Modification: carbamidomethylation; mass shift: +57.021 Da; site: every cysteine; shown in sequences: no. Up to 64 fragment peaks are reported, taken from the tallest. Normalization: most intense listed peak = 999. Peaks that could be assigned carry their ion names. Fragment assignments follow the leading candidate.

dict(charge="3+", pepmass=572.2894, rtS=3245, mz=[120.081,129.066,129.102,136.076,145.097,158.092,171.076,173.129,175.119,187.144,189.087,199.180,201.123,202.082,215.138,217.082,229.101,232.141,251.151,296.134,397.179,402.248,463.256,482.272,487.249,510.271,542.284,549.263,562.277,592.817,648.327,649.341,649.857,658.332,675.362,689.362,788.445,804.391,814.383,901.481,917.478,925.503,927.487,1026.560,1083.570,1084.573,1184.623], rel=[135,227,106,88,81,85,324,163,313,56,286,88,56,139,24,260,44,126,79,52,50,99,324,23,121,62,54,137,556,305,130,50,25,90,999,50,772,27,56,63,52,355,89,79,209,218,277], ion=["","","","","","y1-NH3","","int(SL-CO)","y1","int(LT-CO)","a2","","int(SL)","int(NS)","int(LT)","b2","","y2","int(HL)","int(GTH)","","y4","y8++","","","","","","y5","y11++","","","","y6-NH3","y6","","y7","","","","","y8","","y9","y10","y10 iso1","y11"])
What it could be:
- TDNSLTGTHLLCAVGR, probability 0.99
Monoisotopic mass: 1713.8468 Da
Share of listed intensity explained: 74%

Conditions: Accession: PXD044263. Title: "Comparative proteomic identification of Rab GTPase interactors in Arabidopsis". Sample species: Arabidopsis thaliana. Recorded for this sample: strain: Col-0; material: roots; treatment: naphthyl acetic acid; dose: 5 µM; time: 3 days after treatment (17 days growth); medium: 0.3x Murashige and Skoog, 1% sucrose, liquid; extract: anti-GFP co-immunoprecipitation of crosslinked microsomes. Proteins were proteolysed with trypsin. The instrument was Q Exactive.